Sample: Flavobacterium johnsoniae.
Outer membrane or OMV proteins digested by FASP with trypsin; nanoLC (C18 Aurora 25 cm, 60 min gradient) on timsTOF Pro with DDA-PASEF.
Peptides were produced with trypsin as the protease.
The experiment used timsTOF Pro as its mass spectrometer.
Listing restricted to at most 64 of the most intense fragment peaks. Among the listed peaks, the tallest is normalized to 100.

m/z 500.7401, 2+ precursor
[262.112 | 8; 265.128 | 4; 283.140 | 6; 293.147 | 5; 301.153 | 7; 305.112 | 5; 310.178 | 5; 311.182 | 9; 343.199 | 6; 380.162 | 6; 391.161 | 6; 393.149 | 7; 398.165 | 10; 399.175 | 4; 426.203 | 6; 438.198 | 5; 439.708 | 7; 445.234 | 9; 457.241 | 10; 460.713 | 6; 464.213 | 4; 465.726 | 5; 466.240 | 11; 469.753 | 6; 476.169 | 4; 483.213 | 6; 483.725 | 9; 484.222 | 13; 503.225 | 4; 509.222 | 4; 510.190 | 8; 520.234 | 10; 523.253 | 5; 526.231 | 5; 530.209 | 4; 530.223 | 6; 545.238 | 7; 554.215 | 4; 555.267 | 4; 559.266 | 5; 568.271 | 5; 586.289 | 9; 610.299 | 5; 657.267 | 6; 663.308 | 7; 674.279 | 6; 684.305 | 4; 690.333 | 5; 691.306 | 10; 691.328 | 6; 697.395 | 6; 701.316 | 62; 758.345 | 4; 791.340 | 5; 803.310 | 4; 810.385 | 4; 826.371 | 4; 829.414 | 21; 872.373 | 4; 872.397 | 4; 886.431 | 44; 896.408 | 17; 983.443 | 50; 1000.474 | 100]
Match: NGKDEFYK
Reliability: 0.99
Molecular formula: C45H65N11O15; Theoretical neutral mass: 999.4662 Da; Share of listed intensity explained: 48%; Bond coverage: 6 of 7; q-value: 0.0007; Order not shown by the fragments: Y7-K8
Labelled peaks:
ion	m/z
y2	310.178
y3	457.241
y4	586.289
y5	701.316
y6	829.414
y7	886.431
b6	691.306
y2-NH3	293.147
y4-H2O	568.271
b3-NH3	283.140
b4-NH3	398.165
b5-H2O	526.231
b6-NH3	674.279
a6	663.308
prec	1000.474
GKD internal	301.153